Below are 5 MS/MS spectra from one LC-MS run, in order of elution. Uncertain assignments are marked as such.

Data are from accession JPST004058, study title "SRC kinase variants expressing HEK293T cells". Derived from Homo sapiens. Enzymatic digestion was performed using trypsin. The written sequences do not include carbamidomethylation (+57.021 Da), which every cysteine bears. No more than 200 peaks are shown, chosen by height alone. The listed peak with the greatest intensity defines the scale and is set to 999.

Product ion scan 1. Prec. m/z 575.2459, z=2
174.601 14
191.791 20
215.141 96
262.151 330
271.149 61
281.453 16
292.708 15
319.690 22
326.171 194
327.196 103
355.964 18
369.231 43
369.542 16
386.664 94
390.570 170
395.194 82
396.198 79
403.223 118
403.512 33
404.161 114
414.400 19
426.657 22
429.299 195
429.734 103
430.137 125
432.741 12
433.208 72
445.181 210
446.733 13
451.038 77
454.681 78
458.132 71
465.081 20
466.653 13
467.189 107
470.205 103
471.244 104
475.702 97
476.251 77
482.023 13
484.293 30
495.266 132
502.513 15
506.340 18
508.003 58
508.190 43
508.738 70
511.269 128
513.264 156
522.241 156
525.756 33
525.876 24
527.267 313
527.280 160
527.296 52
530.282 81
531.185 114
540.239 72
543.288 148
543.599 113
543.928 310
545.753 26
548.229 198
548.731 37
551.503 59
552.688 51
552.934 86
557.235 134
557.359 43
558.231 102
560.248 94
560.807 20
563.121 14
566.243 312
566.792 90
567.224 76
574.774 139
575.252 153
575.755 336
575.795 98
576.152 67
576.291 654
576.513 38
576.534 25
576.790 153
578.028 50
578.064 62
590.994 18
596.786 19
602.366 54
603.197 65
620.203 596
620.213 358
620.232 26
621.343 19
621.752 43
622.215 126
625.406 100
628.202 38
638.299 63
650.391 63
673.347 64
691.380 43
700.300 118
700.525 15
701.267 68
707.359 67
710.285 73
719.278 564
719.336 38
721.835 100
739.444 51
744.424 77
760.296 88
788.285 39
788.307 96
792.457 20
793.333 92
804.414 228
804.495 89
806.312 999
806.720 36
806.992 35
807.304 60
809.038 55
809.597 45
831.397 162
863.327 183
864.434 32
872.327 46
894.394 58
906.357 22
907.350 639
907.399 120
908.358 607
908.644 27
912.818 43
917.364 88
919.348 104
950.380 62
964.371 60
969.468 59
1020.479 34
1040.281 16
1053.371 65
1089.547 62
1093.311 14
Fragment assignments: 215.14 [a2]; 262.15 [y2]; 326.17 [b3-H2O]; 430.14 [int SVY(+79.97)]; 445.18 [y7-H2O²⁺]; 458.13 [int VY(+79.97)D]; 530.28 [b5]; 531.19 [int TSVY(+79.97)]; 566.24 [p-H2O²⁺]; 620.20 [y4]; 701.27 [y5-H2O]; 719.28 [y5]; 788.31 [y6-H2O]; 806.31 [y6]; 907.35 [y7]; 908.36 [y7 isotope]
Hits:
1) ELTSVY(+79.97)DSR (high, 99%)
Precursor mass error: +1.9 ppm
Matched intensity: 32%
Cleavages seen: 5 of 8
Observed mass: 1148.477 Da

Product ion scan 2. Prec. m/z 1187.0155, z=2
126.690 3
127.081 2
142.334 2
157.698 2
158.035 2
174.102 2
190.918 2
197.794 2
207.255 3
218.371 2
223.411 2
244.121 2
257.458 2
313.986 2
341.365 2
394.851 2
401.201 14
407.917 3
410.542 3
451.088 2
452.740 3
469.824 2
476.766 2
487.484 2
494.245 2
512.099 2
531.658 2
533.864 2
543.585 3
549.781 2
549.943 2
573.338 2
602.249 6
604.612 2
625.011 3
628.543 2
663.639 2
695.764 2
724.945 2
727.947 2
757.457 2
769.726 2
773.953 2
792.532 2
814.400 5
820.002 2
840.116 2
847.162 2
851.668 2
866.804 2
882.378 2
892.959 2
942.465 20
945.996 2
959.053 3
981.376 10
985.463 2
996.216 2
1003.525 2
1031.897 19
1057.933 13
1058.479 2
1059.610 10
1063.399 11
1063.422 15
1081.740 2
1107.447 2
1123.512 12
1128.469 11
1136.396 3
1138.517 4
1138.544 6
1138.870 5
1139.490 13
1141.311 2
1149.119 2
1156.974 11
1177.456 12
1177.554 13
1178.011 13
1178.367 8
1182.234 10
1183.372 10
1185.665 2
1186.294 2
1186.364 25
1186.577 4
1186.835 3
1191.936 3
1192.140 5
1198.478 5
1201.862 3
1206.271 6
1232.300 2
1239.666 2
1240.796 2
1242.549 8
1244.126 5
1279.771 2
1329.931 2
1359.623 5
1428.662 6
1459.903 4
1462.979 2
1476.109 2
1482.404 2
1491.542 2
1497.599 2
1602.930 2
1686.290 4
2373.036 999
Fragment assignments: 602.25 [b5]; 814.40 [b7]; 942.47 [b8]; 1178.01 [p-H2O²⁺]; 1359.62 [b12]; 1428.66 [b13-H3PO4]; 2373.04 [p]
Hits:
1) RQDSDLVQCGVTS(+79.97)PSSAEATGK (very low, 30%)
2) RQDSDLVQCGVTSPSS(+79.97)AEATGK (very low, 10%)
3) RQDSDLVQCGVT(+79.97)SPSSAEATGK (very low, 5%)
4) RQDSDLVQCGVTSPS(+79.97)SAEATGK (very low, 5%)
These differ only in where the modification sits.
Observed mass: 2372.016 Da

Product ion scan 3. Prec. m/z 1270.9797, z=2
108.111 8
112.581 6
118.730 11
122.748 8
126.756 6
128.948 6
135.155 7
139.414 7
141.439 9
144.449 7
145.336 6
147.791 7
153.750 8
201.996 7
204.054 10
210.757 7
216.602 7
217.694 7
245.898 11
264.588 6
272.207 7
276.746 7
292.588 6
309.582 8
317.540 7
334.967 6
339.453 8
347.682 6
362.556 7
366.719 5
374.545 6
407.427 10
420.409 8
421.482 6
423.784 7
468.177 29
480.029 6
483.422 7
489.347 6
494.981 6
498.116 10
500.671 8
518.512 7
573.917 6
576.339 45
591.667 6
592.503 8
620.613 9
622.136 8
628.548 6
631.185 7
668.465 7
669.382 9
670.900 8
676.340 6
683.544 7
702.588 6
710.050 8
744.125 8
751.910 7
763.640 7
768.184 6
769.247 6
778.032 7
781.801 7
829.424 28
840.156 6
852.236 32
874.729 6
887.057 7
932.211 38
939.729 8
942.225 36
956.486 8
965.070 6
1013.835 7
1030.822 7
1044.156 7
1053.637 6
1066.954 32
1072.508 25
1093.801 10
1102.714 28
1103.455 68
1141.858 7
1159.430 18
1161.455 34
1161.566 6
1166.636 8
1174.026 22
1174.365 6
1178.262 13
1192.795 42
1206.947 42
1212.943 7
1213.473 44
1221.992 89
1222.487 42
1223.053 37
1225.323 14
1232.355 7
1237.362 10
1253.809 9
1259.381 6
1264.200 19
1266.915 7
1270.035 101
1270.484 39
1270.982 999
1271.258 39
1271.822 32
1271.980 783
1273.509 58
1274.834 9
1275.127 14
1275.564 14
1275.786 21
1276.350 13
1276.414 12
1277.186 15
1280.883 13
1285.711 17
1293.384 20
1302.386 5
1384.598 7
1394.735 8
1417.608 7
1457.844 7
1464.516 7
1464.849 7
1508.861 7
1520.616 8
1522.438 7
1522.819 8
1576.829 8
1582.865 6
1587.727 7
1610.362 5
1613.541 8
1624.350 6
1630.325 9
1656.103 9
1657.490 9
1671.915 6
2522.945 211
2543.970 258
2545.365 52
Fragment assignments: no ion series assigned
Hits: unassigned
Observed mass: 2539.945 Da

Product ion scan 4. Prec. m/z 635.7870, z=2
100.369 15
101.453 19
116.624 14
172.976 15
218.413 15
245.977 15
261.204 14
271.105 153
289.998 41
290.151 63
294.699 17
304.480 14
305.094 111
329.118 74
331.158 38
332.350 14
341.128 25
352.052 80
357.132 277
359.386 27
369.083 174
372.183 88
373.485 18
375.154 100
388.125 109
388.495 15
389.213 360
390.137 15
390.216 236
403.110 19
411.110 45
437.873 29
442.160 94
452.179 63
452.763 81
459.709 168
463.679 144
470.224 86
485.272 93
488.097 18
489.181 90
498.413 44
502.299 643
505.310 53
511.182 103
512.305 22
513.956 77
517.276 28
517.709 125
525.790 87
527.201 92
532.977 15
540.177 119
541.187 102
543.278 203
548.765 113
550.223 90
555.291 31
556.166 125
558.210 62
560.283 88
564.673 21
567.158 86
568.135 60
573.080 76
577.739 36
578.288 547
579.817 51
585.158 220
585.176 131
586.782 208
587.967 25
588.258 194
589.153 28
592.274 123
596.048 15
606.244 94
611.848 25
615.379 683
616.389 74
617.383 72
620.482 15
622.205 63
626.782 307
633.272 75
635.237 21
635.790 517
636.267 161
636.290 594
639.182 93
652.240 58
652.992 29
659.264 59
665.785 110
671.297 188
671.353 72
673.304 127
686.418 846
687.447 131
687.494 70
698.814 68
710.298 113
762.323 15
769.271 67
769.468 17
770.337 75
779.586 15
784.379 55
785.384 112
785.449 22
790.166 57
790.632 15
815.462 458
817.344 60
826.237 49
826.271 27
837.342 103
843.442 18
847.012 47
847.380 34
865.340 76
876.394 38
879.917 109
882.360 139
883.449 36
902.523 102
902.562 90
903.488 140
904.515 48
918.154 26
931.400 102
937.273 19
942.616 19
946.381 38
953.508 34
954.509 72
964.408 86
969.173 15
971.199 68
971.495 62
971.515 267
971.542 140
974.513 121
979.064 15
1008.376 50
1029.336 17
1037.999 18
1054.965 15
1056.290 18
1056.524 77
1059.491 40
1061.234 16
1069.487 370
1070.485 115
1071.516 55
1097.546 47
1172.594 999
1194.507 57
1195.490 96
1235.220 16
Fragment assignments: 271.11 [b3-H3PO4]; 290.15 [y2]; 352.05 [b3-NH3]; 369.08 [b3]; 372.18 [y3-NH3]; 389.21 [y3]; 485.27 [y4-NH3]; 502.30 [y4]; 543.28 [y10-H3PO4²⁺]; 558.21 [b6-H3PO4]; 568.14 [b5-NH3]; 585.16 [b5]; 592.27 [y10²⁺]; 615.38 [y5]; 626.78 [p-H2O²⁺]; 635.79 [p²⁺]; 636.29 [p²⁺ isotope]; 671.30 [b7-H3PO4]; 686.42 [y6]; 769.27 [b7]; 784.38 [b8-H3PO4]; 815.46 [y7]; 865.34 [b8-NH3]; 882.36 [b8]; 883.45 [b9-H3PO4]; 964.41 [b9-NH3]; 971.52 [y9-H3PO4]; 1069.49 [y9]; 1070.49 [y9 isotope]
Hits:
1) SNS(+79.97)SEALLVDR (medium, 70%)
2) SNSS(+79.97)EALLVDR (very low, 25%)
These differ only in where the modification sits.
Observed mass: 1269.559 Da

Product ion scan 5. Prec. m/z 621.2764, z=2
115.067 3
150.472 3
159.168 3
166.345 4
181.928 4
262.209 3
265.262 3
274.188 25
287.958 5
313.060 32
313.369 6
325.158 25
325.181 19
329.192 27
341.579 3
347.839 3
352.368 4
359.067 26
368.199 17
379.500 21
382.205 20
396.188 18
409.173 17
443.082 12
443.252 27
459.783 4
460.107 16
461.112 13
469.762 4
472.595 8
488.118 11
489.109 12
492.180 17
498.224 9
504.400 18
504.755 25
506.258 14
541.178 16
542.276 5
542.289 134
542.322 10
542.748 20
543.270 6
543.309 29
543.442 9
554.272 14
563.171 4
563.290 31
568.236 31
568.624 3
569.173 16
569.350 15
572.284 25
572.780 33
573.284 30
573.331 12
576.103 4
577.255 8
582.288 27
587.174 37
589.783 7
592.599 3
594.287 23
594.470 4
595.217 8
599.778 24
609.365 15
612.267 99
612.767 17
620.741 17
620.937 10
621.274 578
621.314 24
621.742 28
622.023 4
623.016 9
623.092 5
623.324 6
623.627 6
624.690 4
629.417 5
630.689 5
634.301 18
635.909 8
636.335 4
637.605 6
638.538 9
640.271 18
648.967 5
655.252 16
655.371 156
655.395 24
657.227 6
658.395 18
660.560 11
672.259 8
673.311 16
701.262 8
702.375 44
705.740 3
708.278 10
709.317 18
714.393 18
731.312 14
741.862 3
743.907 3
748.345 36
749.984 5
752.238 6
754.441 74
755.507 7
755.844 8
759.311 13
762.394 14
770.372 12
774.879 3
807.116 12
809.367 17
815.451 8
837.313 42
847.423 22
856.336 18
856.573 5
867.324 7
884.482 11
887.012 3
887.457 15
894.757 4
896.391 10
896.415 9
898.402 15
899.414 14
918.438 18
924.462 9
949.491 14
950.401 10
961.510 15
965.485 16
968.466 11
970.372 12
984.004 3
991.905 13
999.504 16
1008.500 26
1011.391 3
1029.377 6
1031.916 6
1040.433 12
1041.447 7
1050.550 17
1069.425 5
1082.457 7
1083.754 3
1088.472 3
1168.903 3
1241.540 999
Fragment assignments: 274.19 [y2]; 359.07 [b2]; 460.11 [a3]; 542.29 [y4]; 569.17 [b4-H2O]; 572.28 [p-H3PO4²⁺]; 587.17 [b4]; 612.27 [p-H2O²⁺]; 612.77 [p-H2O²⁺ isotope]; 621.27 [p²⁺]; 655.37 [y5]; 754.44 [y6]; 837.31 [b6]; 1241.54 [p]
Hits:
1) Y(+79.97)DEVLHMVR (high, 99%)
Precursor mass error: +5.7 ppm
Matched intensity: 56%
Cleavages seen: 6 of 8
Observed mass: 1240.538 Da